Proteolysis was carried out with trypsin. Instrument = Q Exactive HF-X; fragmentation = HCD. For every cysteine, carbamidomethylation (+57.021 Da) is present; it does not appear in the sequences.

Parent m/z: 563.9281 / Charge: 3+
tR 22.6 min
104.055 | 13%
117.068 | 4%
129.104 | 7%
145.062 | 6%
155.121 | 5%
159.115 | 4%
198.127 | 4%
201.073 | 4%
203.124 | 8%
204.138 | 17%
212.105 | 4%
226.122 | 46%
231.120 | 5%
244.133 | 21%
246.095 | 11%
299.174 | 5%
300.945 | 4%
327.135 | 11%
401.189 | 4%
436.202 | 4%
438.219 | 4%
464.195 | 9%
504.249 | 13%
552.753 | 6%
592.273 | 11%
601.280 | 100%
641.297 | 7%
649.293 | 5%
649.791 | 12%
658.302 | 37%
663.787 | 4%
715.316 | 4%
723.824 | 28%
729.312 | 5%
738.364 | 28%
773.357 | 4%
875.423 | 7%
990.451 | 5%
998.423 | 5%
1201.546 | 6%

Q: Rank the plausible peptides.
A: GSVMNPNDHPHGGGEGK
Match probability: 99%

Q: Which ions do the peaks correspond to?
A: immonium M (104.06), a(2) (117.07), y(1)-H2O (129.10), b(2) (145.06), int VM-CO (203.12), y(2) (204.14), int NP (212.11), b(3)-H2O (226.12), int VM (231.12), b(3) (244.13), int MN (246.10), int PND (327.14), y(9)^2 (438.22), int PNDH (464.20), y(6) (504.25), y(11)^2 (552.75), y(12)-H2O^2 (592.27), y(12)^2 (601.28), y(13)-H2O^2 (649.29), y(13)-NH3^2 (649.79), y(13)^2 (658.30), y(14)-NH3^2 (715.32), y(14)^2 (723.82), y(8) (738.36), y(15)^2 (773.36), y(9) (875.42), y(10) (990.45), y(12) (1201.55)

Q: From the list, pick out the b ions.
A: b2 and b3.

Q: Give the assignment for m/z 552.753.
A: What appears at m/z 552.753 is y(11)^2, namely the last 11 residues (NDHPHGGGEGK), charge 2+.

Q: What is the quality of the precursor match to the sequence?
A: Since the calculated m/z is 563.9181, the error works out to +17.7 ppm.